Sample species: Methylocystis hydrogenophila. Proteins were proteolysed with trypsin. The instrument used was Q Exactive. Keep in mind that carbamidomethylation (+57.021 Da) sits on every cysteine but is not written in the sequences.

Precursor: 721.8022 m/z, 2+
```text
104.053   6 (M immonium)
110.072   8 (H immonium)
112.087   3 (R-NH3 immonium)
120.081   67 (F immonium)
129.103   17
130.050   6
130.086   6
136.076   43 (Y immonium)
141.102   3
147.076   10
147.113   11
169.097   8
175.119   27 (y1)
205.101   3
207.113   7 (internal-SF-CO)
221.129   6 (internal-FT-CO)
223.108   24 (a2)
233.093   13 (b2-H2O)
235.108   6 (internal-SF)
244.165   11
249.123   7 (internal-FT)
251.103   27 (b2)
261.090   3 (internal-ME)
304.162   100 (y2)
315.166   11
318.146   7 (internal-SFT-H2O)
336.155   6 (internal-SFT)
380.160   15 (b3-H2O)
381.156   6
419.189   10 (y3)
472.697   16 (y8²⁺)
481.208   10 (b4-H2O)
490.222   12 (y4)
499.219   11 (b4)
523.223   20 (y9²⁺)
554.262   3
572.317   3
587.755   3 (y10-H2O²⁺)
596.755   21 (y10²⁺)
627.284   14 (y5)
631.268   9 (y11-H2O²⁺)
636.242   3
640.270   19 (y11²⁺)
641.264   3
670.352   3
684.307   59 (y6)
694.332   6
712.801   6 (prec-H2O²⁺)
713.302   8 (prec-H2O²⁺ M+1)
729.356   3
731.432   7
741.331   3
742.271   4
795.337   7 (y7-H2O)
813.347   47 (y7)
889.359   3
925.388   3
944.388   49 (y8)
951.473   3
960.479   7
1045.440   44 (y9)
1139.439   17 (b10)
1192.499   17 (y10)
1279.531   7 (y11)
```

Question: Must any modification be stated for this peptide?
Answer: Negative.

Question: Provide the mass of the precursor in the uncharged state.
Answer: Result 1441.590 Da; calc: (m/z − 1.00728) × 2.

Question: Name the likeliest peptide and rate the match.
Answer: YSFTMEGHADER [secure, 99%]

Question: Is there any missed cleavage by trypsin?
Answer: Missed sites: 0.

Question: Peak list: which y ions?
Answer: y1, y2, y3, y4, y5, y6, y7, y8, y9, y10 and y11.

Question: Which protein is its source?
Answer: Peptidoglycan-associated lipoprotein (pal, A0ABX6EKX6, Methylocystis rosea), residues 98 to 109.

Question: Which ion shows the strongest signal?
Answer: m/z 304.162, ion y2, the last 2 residues (ER), charge 1+.